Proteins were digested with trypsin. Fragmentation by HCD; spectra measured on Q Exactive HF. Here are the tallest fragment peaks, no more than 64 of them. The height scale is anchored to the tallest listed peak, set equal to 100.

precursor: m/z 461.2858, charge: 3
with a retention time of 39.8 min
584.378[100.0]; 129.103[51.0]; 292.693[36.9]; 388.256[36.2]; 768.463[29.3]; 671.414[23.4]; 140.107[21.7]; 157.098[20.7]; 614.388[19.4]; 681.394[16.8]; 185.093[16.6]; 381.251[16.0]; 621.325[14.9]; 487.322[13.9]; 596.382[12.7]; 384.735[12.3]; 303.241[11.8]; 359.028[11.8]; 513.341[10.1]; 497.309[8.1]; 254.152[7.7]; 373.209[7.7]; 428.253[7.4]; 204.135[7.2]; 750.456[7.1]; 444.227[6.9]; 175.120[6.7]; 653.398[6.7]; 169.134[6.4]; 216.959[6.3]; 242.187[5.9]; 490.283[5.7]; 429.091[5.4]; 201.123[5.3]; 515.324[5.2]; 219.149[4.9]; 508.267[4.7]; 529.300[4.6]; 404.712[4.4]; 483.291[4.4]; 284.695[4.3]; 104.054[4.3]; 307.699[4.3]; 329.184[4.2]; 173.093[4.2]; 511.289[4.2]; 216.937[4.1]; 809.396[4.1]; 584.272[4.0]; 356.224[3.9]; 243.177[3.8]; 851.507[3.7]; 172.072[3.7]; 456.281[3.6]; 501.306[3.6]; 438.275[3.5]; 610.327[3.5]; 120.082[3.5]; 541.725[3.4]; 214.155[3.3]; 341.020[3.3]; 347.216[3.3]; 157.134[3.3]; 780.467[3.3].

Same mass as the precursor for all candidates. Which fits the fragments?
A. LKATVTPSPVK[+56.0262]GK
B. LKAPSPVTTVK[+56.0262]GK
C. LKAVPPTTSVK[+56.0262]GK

Answer: A

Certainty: 90%
Fragment matches: 129.103 [y1-H2O+] | 157.098 [internal PS-CO] | 173.093 [internal AT] | 185.093 [internal PS] | 201.123 [internal TV] | 204.135 [y2+] | 242.187 [b2+] | 292.693 [y5++] | 307.699 [b6++] | 347.216 [b7-H2O++] | 356.224 [b7++] | 373.209 [internal ATVT] | 381.251 [internal PVK[+56.0262]] | 384.735 [y7++] | 388.256 [y3+] | 438.275 [internal PVK[+56.0262]G] | 487.322 [y4+] | 513.341 [b5+] | 584.378 [y5+] | 596.382 [b6-H2O+] | 614.388 [b6+] | 653.398 [y6-H2O+] | 671.414 [y6+] | 750.456 [y7-H2O+] | 768.463 [y7+] | 780.467 [b8-H2O+] | 851.507 [y8-H2O+]